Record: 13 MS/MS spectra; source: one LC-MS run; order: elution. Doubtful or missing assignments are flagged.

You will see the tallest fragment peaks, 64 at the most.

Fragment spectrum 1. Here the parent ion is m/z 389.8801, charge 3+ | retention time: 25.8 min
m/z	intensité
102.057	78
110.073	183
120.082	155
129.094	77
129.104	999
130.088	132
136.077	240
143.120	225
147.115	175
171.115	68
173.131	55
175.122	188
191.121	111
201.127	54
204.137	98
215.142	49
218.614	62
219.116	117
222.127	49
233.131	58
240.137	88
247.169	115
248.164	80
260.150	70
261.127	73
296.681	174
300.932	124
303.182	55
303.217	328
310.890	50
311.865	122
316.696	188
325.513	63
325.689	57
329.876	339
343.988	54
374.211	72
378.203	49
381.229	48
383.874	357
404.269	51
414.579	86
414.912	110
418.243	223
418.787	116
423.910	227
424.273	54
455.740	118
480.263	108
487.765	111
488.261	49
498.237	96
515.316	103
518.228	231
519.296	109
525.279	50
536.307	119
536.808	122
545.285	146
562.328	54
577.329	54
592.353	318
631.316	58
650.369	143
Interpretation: EKYDLTN[Deamidated]KR, probability 0.99
PTMs: deamidation on N7 | Backbone bonds with an ion: 7 of 8
Ions assigned:
102.057: a(1)
136.077: imm. Y
175.122: y(1)
240.137: b(2)-H2O
260.150: y(4)++
303.217: y(2)
316.696: y(5)++
374.211: y(6)++
383.874: precursor-H2O+++
418.243: y(3)
455.740: y(7)++
518.228: b(4)-H2O
519.296: y(4)
631.316: b(5)-H2O

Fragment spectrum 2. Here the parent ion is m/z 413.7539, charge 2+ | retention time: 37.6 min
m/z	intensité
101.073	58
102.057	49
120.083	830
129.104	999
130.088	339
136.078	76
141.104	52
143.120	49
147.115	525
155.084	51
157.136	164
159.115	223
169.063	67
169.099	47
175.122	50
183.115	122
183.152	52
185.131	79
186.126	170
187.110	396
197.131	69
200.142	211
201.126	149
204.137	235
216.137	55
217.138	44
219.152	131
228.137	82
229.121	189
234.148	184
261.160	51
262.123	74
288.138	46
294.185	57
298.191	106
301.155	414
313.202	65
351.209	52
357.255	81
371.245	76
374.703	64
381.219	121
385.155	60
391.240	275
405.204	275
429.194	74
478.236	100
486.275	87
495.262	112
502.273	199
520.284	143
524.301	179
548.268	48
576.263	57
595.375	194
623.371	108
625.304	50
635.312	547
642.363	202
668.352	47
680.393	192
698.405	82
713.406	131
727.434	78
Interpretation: VGRPNVGK, probability 0.98
PTMs: none | Backbone bonds with an ion: 5 of 7
Ions assigned:
129.104: a(2)
130.088: y(1)-NH3
147.115: y(1)
186.126: y(2)-H2O
187.110: y(2)-NH3
204.137: y(2)
313.202: b(3)
524.301: b(5)
595.375: a(6)
623.371: b(6)
680.393: b(7)
727.434: y(7)

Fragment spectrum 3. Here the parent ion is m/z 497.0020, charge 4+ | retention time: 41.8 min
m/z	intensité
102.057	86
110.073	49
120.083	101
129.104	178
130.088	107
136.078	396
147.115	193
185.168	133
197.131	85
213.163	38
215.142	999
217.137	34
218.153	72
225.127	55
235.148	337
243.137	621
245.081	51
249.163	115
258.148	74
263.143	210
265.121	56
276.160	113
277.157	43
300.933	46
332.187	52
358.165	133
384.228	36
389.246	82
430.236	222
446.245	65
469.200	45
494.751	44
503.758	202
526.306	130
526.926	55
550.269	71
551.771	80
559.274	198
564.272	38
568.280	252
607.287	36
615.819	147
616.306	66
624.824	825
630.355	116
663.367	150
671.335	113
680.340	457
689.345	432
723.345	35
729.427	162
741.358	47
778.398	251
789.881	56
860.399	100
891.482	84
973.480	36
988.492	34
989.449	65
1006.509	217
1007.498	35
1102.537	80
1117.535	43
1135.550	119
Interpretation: LYEPFEDSKEHEGYLK selected as M+1, probability 0.35
Ions assigned:
102.057: imm. E
110.073: imm. H
120.083: imm. F
129.104: y(1)-H2O
130.088: y(1)-NH3
136.078: imm. Y
147.115: y(1)
249.163: a(2)
277.157: b(2)
526.926: y(13)+++
741.358: y(12)++
789.881: y(13)++

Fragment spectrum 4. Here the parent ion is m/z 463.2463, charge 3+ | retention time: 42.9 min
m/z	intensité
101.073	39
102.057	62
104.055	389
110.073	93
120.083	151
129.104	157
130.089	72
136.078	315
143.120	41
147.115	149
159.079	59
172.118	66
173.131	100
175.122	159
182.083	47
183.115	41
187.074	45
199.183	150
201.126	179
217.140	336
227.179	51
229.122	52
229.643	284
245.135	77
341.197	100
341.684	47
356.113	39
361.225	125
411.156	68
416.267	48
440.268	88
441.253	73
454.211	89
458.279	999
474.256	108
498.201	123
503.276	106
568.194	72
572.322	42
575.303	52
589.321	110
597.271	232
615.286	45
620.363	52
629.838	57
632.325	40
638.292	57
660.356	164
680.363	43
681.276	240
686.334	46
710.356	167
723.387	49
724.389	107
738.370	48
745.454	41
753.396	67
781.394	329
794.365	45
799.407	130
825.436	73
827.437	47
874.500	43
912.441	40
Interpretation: EN[Deamidated]DRVIAMPSVR, probability 0.98
PTMs: deamidation on N2 | Backbone bonds with an ion: 8 of 11
Ions assigned:
102.057: a(1)
104.055: imm. M
175.122: y(1)
229.643: y(4)++
361.225: y(3)
440.268: y(4)-H2O
441.253: y(4)-NH3
458.279: y(4)
498.201: b(4)-H2O
572.322: y(10)++
589.321: y(5)
597.271: b(5)-H2O
615.286: b(5)
629.838: y(11)++
660.356: y(6)
710.356: b(6)-H2O
781.394: b(7)-H2O
799.407: b(7)
912.441: b(8)-H2O

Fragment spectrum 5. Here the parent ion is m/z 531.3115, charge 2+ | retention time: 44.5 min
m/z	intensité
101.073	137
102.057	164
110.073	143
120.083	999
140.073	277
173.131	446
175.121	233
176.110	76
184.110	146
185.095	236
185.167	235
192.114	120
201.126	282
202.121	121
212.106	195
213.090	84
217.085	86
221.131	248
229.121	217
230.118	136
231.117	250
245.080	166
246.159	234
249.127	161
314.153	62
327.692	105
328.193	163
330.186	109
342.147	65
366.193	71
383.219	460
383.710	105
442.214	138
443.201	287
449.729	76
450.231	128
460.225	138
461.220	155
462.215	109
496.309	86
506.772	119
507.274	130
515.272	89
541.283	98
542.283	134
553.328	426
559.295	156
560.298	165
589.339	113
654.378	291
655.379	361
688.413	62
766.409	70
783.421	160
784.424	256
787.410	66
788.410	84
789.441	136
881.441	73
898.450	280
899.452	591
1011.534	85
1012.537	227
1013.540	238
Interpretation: TGLTVALTER selected as M+1, probability 0.40
Ions assigned:
175.121: y(1)
589.339: y(5)
789.441: y(7)

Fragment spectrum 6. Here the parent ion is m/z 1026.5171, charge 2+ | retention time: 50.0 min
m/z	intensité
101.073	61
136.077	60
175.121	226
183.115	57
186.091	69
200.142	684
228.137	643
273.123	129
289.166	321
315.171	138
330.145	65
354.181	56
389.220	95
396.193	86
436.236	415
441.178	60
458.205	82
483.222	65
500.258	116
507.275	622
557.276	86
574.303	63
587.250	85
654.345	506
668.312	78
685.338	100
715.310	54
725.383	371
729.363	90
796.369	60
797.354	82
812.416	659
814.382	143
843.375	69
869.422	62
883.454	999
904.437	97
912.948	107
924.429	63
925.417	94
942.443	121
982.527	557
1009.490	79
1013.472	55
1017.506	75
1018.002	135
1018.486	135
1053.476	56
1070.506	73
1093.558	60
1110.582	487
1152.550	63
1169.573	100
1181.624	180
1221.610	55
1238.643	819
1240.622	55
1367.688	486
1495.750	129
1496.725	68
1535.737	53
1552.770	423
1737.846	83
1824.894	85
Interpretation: NISGQGQEGAQVASAFAFNR, probability 0.99
PTMs: none | Backbone bonds with an ion: 17 of 19
Ions assigned:
101.073: imm. Q
175.121: y(1)
186.091: int GQ
200.142: a(2)
228.137: b(2)
273.123: int SGQ
289.166: y(2)
315.171: b(3)
330.145: int SGQG
354.181: b(4)-H2O
436.236: y(3)
483.222: b(5)-NH3
500.258: b(5)
507.275: y(4)
557.276: b(6)
654.345: y(5)
668.312: b(7)-NH3
685.338: b(7)
725.383: y(6)
796.369: b(8)-H2O
797.354: b(8)-NH3
812.416: y(7)
814.382: b(8)
883.454: y(8)
904.437: y(18)-NH3++
912.948: y(18)++
924.429: b(10)-H2O
925.417: b(10)-NH3
942.443: b(10)
982.527: y(9)
1017.506: precursor-H2O++
1018.002: precursor-NH3++
1053.476: b(11)-NH3
1070.506: b(11)
1093.558: y(10)-NH3
1110.582: y(10)
1152.550: b(12)-NH3
1169.573: b(12)
1181.624: y(11)
1221.610: y(12)-NH3
1238.643: y(12)
1367.688: y(13)
1495.750: y(14)
1535.737: y(15)-NH3
1552.770: y(15)
1737.846: y(17)
1824.894: y(18)

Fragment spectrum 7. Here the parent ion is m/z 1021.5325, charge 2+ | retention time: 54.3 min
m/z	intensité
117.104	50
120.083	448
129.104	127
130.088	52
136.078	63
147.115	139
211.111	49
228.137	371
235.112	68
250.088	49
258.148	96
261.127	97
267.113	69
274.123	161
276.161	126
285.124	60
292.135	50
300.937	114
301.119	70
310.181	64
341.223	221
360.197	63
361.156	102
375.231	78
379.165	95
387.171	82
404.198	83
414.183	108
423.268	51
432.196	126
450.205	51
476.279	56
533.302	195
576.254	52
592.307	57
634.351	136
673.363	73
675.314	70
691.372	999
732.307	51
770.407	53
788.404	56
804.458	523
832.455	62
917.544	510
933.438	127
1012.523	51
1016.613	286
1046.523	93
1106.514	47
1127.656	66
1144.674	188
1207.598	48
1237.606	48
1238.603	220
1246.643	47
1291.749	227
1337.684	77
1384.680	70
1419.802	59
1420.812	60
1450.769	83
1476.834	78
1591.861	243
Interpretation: GSFSAN[Deamidated]GQFQVIIGTGTVEK selected as M+1, probability 0.90
PTMs: deamidation on N6 | Backbone bonds with an ion: 17 of 19
Ions assigned:
120.083: imm. F
129.104: y(1)-H2O
130.088: y(1)-NH3
147.115: y(1)
228.137: int QV
235.112: int SF
258.148: y(2)-H2O
274.123: b(3)-H2O
276.161: y(2)
292.135: b(3)
301.119: int N[Deamidated]GQ
341.223: int QVI
361.156: b(4)-H2O
375.231: y(3)
379.165: b(4)
404.198: int QFQ
432.196: b(5)-H2O
450.205: b(5)
476.279: y(4)
533.302: y(5)
634.351: y(6)
673.363: y(7)-H2O
691.372: y(7)
732.307: b(8)-H2O
804.458: y(8)
917.544: y(9)
1012.523: precursor-NH3++
1016.613: y(10)
1106.514: b(11)-H2O
1127.656: y(11)-NH3
1144.674: y(11)
1237.606: b(12)
1238.603: b(12) isotope
1291.749: y(12)
1419.802: y(13)
1420.812: y(13) isotope
1476.834: y(14)
1591.861: y(15)

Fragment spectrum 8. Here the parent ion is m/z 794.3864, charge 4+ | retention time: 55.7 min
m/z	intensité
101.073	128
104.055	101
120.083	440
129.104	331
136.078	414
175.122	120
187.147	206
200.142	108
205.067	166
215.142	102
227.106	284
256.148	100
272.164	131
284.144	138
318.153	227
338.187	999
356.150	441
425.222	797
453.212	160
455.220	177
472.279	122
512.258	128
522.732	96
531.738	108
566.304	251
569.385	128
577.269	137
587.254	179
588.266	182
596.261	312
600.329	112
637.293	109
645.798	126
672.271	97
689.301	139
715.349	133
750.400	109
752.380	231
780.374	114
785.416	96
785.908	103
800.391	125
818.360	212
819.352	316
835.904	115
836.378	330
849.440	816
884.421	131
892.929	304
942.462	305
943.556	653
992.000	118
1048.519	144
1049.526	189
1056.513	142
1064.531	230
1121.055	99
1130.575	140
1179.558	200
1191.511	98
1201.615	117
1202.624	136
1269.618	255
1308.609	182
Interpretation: QMKDADFPEEVVNAYKEN[Deamidated]GGTPWLDYR selected as M+1, probability 0.90
PTMs: deamidation on N18 | Backbone bonds with an ion: 18 of 26
Ions assigned:
101.073: a(1)
104.055: imm. M
120.083: imm. F
136.078: imm. Y
175.122: y(1)
227.106: y(3)++
256.148: int PW-CO
284.144: int PW
338.187: y(2)
356.150: int PEE
425.222: y(6)++
453.212: y(3)
455.220: int PEEV
512.258: int PWLD
522.732: b(9)-H2O++
531.738: b(9)++
566.304: y(4)
587.254: b(10)-H2O++
596.261: b(10)++
637.293: b(11)-NH3++
645.798: b(11)++
672.271: b(6)-NH3
689.301: b(6)
752.380: y(5)
800.391: y(13)++
818.360: b(7)-H2O
819.352: b(7)-NH3
835.904: y(14)++
836.378: b(7)
849.440: y(6)
884.421: y(15)-NH3++
892.929: y(15)++
942.462: y(16)++
992.000: y(17)++
1056.513: y(18)++
1064.531: y(9)
1121.055: y(19)++
1179.558: y(10)
1191.511: b(10)
1308.609: y(11)

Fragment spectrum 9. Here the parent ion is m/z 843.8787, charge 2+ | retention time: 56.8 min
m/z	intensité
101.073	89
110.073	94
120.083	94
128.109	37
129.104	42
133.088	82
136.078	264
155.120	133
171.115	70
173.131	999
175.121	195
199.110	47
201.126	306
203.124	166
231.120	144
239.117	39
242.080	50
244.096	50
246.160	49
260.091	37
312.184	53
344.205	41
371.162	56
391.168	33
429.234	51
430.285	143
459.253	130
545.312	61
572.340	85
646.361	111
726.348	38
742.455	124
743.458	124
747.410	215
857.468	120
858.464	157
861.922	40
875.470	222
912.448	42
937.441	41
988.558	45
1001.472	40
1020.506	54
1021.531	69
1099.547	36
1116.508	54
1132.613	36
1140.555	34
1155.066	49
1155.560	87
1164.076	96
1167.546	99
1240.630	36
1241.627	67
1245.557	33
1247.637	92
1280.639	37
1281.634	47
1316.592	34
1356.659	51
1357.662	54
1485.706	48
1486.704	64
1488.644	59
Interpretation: PTGDAEDFQMFWSR, probability 0.90
PTMs: none | Backbone bonds with an ion: 7 of 13
Ions assigned:
101.073: imm. Q
120.083: imm. F
171.115: a(2)
175.121: y(1)
199.110: b(2)
371.162: b(4)
726.348: y(5)
1001.472: y(7)
1116.508: y(8)
1245.557: y(9)
1316.592: y(10)
1488.644: y(12)

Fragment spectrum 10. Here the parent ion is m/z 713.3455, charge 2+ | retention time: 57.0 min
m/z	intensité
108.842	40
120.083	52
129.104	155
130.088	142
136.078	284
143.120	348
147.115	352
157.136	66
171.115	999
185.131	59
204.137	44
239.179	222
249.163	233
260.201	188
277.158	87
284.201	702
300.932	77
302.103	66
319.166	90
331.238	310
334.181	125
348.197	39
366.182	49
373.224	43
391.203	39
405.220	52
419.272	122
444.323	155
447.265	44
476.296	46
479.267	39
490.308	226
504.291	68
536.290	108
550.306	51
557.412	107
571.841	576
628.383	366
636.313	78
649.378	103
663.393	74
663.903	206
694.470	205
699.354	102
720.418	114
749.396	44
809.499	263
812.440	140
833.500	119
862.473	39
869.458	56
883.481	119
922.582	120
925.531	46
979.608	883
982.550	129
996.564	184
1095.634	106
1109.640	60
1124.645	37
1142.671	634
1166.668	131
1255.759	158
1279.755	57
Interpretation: ADDFDLISMVN[Deamidated]GK, probability 0.75
Ions assigned:
120.083: imm. F
129.104: y(1)-H2O
130.088: y(1)-NH3
147.115: y(1)
204.137: y(2)
302.103: b(3)
319.166: y(3)
636.313: y(6)
749.396: y(7)

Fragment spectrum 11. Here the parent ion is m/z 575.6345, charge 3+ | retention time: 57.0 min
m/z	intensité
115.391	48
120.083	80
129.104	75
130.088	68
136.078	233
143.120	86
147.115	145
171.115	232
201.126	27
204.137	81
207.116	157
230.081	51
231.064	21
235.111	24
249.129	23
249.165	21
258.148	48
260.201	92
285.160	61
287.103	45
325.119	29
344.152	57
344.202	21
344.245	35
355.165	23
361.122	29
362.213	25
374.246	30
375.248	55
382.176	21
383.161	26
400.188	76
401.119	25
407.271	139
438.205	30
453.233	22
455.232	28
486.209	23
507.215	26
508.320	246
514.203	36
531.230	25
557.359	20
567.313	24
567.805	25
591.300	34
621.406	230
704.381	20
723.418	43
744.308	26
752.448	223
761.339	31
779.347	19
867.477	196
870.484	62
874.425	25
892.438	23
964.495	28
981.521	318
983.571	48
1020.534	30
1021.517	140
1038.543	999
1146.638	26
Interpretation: AYDDLYLFTAEFKK selected as M+1, probability 0.90
PTMs: none | Backbone bonds with an ion: 6 of 13
Ions assigned:
120.083: imm. F
129.104: y(1)-H2O
130.088: y(1)-NH3
136.078: imm. Y
147.115: y(1)
207.116: a(2)
235.111: b(2)
362.213: y(6)++
723.418: y(6)
870.484: y(7)
983.571: y(8)
1146.638: y(9)

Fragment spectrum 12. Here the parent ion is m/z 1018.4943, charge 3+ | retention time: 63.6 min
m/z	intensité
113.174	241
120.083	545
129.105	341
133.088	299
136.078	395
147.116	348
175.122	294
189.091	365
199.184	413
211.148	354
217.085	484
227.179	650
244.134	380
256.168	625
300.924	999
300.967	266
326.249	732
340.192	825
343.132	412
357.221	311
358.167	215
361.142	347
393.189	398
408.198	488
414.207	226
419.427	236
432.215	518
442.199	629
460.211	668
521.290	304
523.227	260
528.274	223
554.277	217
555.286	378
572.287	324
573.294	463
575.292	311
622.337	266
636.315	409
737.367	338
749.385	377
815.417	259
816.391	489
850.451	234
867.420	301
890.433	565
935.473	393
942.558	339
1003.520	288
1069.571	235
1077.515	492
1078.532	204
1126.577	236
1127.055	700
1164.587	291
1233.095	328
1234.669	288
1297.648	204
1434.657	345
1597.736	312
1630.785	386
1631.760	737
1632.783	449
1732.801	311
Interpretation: SESGVIIDPFYLTPDN[Deamidated]QVFDAEHLMSK, probability 0.80; alternatively SESGVIIDPFYLTPDNQ[Deamidated]VFDAEHLMSK, probability 0.05
The site of the modification is ambiguous.
Ions assigned for the first candidate:
120.083: imm. F
129.105: y(1)-H2O
136.078: imm. Y
147.116: y(1)
189.091: a(2)
217.085: b(2)
244.134: int SGV
326.249: int VII
343.132: b(4)-H2O
357.221: int SGVI
361.142: b(4)
408.198: int PFY
432.215: a(5)
442.199: b(5)-H2O
460.211: b(5)
523.227: int DPFY
555.286: b(6)-H2O
573.294: b(6)
622.337: int PFYLT
815.417: y(7)
816.391: y(14)++
1077.515: y(9)
1078.532: y(18)++
1127.055: y(19)++
1297.648: y(22)++
1631.760: y(14)
1732.801: y(15)

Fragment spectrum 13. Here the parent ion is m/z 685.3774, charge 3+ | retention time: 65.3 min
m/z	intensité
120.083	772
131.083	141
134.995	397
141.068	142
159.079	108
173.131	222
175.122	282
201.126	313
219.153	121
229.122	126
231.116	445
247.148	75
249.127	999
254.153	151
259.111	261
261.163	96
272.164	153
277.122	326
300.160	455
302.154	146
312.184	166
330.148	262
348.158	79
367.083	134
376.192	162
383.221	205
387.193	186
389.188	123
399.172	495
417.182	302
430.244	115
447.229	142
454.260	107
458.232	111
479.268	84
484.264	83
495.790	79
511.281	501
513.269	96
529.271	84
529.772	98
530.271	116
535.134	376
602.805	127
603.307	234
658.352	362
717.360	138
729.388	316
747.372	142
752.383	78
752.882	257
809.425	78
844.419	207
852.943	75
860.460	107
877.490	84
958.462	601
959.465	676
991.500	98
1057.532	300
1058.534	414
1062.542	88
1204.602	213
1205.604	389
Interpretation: HELVPTTVLAMLDEQLSR selected as M+2, probability 0.80
Ions assigned:
175.122: y(1)
430.244: b(8)-H2O++
479.268: b(4)
495.790: b(9)++
747.372: y(6)
860.460: y(7)
877.490: b(8)
991.500: y(8)
1062.542: y(9)

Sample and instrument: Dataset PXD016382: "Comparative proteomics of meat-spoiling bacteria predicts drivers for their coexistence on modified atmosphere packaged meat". The sample: material: bacterial cells; medium: meat simulation medium; time: exponential growth phase. Digestion enzyme: trypsin. Which instrument and fragmentation? Q Exactive HF-X and HCD.